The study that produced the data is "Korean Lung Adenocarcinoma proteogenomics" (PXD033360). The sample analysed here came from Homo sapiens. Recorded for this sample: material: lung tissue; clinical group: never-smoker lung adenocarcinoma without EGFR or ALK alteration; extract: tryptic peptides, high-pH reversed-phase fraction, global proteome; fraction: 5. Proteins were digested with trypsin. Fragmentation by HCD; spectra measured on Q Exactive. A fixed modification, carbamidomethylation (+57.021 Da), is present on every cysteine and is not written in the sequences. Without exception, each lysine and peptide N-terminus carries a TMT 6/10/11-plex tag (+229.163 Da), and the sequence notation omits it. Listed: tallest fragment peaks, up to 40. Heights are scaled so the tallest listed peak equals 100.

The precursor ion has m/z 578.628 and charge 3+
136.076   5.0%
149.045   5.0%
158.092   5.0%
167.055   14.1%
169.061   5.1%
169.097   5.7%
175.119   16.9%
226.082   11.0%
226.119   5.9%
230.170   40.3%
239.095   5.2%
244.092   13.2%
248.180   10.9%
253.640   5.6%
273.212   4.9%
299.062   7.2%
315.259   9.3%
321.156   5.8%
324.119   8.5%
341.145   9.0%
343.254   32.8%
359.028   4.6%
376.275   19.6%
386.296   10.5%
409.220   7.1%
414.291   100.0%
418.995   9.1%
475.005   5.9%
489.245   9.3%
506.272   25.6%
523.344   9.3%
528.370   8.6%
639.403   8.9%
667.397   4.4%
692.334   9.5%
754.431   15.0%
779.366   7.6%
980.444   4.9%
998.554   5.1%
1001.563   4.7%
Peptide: LAPQN(deam)GGSSDAPAYR
Estimated probability: 98%
Explained intensity: 71%
Bond coverage: 9 of 14
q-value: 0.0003
Organism: Homo sapiens
Observed mass: 1732.862 Da
Order not shown by the fragments: P3-Q4, G6-S8, D10-A11, A13-Y14
Peak annotations: 175.12 = y(1); 409.22 = y(3); 506.27 = y(4); 253.64 = y(4)^2+; 692.33 = y(6); 779.37 = y(7); 980.44 = y(10); 343.25 = b(1); 414.29 = b(2); 639.40 = b(4); 754.43 = b(5); 158.09 = y(1)-NH3; 321.16 = y(2)-NH3; 489.25 = y(4)-NH3; 315.26 = a(1); 386.30 = a(2); 169.10 = int AP; 226.12 = int PQ; 244.09 = int QN(deam); 341.15 = int PQN(deam); 136.08 = immonium Y; 230.17 = cleaved tag